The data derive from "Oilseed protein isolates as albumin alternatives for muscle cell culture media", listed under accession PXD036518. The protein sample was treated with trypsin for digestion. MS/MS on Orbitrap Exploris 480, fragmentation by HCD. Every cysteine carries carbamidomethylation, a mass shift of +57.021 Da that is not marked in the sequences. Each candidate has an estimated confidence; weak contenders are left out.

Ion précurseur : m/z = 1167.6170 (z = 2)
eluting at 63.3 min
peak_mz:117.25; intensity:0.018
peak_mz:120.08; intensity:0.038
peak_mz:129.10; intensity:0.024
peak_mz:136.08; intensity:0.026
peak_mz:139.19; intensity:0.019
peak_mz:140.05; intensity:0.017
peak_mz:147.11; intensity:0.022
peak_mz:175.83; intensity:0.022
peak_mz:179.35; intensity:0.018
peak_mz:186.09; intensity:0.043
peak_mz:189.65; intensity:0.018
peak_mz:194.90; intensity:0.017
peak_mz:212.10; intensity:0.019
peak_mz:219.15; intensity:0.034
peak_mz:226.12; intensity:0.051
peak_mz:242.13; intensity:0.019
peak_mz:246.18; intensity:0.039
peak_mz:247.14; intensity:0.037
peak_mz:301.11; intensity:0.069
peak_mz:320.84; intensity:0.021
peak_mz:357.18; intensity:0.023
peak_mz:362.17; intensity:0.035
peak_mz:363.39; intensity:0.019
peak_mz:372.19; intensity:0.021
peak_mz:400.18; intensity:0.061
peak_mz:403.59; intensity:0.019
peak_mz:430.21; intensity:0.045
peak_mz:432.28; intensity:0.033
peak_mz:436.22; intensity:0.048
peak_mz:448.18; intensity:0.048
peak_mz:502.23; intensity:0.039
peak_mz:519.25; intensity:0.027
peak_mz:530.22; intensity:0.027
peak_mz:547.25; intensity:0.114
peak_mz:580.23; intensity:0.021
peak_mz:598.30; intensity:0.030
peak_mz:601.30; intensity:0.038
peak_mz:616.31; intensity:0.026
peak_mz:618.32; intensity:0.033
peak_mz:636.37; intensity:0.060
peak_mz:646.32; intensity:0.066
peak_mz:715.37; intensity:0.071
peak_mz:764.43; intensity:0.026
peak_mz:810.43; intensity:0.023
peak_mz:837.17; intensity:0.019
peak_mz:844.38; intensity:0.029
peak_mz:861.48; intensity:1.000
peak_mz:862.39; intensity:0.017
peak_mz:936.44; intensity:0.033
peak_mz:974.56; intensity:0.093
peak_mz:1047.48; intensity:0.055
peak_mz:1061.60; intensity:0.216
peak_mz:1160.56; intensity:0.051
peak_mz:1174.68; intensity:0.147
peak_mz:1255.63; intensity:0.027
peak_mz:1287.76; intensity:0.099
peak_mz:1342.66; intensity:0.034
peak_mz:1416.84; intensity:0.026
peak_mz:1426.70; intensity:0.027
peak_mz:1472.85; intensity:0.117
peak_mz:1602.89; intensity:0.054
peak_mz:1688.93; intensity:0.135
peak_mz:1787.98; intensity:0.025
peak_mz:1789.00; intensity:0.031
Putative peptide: VFDGQVSQ(+0.98)GQLLSIPQGFSVVK
Estimated confidence: almost certain, 98%
Alternative assignments: none close
Modified residues: deamidation on Q8
Bond coverage: 15 of 21
Measured neutral mass: 2333.219 Da
Order taken from the database: V1-F2, G4-Q5, S7-Q8, G9-Q10, G17-F18, S19-V20
Marked peaks:
147.11,y1
246.18,y2
432.28,y4
636.37,y6
764.43,y7
861.48,y8
974.56,y9
1061.60,y10
1174.68,y11
1287.76,y12
1472.85,y14
1688.93,y16
1787.98,y17
247.14,b2
362.17,b3
547.25,b5
646.32,b6
862.39,b8
1047.48,b10
1160.56,b11
129.10,y1-H2O
530.22,b5-NH3
844.38,b8-H2O
1255.63,b12-H2O
1342.66,b13-H2O
219.15,a2
519.25,a5
618.32,a6
186.09,internal GQ
226.12,internal PQ
301.11,internal DGQ
372.19,internal GQVS
400.18,internal DGQV
430.21,internal PQGF
448.18,internal FDGQ
616.31,internal PQGFSV
120.08,imm(F)
1789.00,y17 13C